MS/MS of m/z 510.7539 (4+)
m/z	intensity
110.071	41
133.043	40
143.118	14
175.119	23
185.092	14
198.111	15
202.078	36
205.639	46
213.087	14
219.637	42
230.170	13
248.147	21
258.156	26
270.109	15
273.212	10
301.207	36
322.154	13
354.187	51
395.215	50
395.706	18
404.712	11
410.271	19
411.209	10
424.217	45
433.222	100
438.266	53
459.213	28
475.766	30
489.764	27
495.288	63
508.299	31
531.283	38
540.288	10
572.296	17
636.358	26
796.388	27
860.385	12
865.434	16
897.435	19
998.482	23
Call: (tmt)-AHGPDTGITTC(cam)QLHM(ox)R - 0.99
Modifications: a TMT 6/10/11-plex tag on the N-terminus, carbamidomethylation on C11 and oxidation on M15 | Mass error: -0.7 ppm | Intensity explained: 87% | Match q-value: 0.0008 | Observed mass: 2038.986 Da
Assignments:
110.071	41	immonium H
133.043	40	immonium C(cam)
143.118	14	n/a
175.119	23	y1
185.092	14	internal-PD-CO
198.111	15	n/a
202.078	36	n/a
205.639	46	n/a
213.087	14	internal-PD
219.637	42	b2++
230.170	13	tag ion
248.147	21	b3++
258.156	26	y2-CH4SO
270.109	15	internal-GPD
273.212	10	a1
301.207	36	b1
322.154	13	y2
354.187	51	b5++
395.215	50	y3-CH4SO
395.706	18	b6-H2O++
404.712	11	b6++
410.271	19	a2
411.209	10	n/a
424.217	45	b7-H2O++
433.222	100	b7++
438.266	53	b2
459.213	28	y3
475.766	30	n/a
489.764	27	b8++
495.288	63	b3
508.299	31	y4-CH4SO
531.283	38	b9-H2O++
540.288	10	b9++
572.296	17	y4
636.358	26	y5-CH4SO
796.388	27	y6-CH4SO
860.385	12	y6
865.434	16	b7
897.435	19	y7-CH4SO
998.482	23	y8-CH4SO

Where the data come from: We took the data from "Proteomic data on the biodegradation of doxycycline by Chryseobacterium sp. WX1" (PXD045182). Sample source (organism): Chryseobacterium sp. P567. Conditions of this sample: strain: WX1; material: cells; time: 24 h; medium: doxycycline degradation medium. The sample was digested using trypsin. Fragment spectra were generated by HCD and measured on Orbitrap Exploris 480.